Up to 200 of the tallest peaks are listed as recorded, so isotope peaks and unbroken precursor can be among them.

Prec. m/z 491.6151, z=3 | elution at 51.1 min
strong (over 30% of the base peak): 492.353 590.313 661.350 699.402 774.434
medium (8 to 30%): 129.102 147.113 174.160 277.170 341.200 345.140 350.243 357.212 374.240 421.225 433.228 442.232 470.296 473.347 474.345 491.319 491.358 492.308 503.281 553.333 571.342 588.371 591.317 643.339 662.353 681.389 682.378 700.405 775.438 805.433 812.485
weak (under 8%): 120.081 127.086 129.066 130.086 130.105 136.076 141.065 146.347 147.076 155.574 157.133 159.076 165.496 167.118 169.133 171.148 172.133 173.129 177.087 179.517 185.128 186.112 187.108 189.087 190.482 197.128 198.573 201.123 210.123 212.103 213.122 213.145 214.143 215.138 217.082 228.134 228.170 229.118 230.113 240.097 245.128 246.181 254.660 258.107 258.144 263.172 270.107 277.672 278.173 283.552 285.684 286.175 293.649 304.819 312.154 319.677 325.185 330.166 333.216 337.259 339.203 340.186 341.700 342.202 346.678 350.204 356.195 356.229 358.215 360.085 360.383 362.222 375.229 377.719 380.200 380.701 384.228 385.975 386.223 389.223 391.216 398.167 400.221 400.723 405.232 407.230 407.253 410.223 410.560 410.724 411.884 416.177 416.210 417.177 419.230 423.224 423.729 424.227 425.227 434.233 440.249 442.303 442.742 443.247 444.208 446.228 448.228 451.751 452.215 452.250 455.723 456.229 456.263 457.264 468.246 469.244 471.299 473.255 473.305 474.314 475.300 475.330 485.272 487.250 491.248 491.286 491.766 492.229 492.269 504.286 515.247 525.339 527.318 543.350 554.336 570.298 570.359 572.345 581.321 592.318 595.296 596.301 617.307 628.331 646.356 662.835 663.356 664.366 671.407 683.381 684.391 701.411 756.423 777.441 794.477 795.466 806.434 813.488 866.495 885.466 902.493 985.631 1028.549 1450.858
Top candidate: KLDLTQLASEQVK (confidence 99%)
Mods: none
Molecular formula: C64H113N17O22
Calculated monoisotopic mass: 1471.8246 Da
Precursor error: -0.8 ppm
Matched intensity: 58%
Backbone bonds with an ion: 10 of 12
Order not fixed by the main ion series: K1-D3
What each peak is: y6 at 661.350 | y5 at 590.313 | b6 at 699.402 | y7 at 774.434 | y1-H2O at 129.102 | y6 M+1 at 662.353 | b5-H2O at 553.333 | b7 at 812.485 | b6-H2O²⁺ at 341.200 | y5 M+1 at 591.317 | b6 M+1 at 700.405 | b5-H2O²⁺ at 277.170 | b3 at 357.212 | b4 at 470.296 | y4 at 503.281 | SEQ internal at 345.140 | y7 M+1 at 775.438 | b6-NH3 at 682.378 | b5 at 571.342 | y1 at 147.113 | y6-H2O at 643.339 | y3 at 374.240 | b6-H2O at 681.389 | ASEQ internal at 416.177 | y2 at 246.181 | a6 at 671.407 | y8²⁺ at 451.751 | b5-H2O M+1 at 554.336 | b7 M+1 at 813.488 | TQ internal at 230.113 | y8-H2O²⁺ at 442.742 | LT-H2O internal at 197.128 | y3-H2O at 356.229 | LA-CO internal at 157.133 | b4 M+1 at 471.299 | TQ-H2O internal at 212.103 | a5 at 543.350 | y8-NH3 at 885.466 | LA internal at 185.128 | y4 M+1 at 504.286 | y4-H2O at 485.272 | y8 at 902.493 | LDLT internal at 443.247 | a4 at 442.303 | b7-NH3 at 795.466 | y1-NH3 at 130.086 | QV internal at 228.134 | EQ internal at 258.107 | b7-H2O at 794.477 | SEQV internal at 444.208 | b3 M+1 at 358.215 | y7-H2O at 756.423 | b5 M+1 at 572.345 | LD-CO internal at 201.123 | y6 M+2 at 663.356 | DLT internal at 330.166 | b6 M+2 at 701.411 | y8²⁺ M+1 at 452.250 | b6-H2O²⁺ M+1 at 341.700 | DLT-H2O internal at 312.154 | b6²⁺ at 350.204 | b6-NH3 M+1 at 683.381 | y5 M+2 at 592.318 | y2-H2O at 228.170 | AS internal at 159.076 | LDL internal at 342.202 | LT internal at 215.138 | LD internal at 229.118 | b8-NH3 at 866.495 | SE internal at 217.082 | b3-NH3 at 340.186 | b5²⁺ at 286.175 | b3-H2O at 339.203 | b5-H2O²⁺ M+1 at 277.672 | QLAS internal at 400.221 | AS-H2O internal at 141.065 | ASEQ internal M+1 at 417.177 | y1-H2O M+1 at 130.105 | EQ-H2O internal at 240.097 | SE-CO internal at 189.087

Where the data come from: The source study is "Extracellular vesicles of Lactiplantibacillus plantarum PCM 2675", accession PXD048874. EVs from cells on MRS agar by differential centrifugation; 20 µg protein in SDS Tris buffer, sonicated, TCA precipitated, Trypsin/Lys-C digested; nanoLC (UltiMate 3000) with Q Exactive HF, data-dependent MS/MS. Experimental condition: organism: Lactiplantibacillus plantarum; strain: PCM 2675; material: extracellular vesicles; medium: MRS agar. The peptides come from proteins digested with trypsin. Acquisition was done on Q Exactive HF.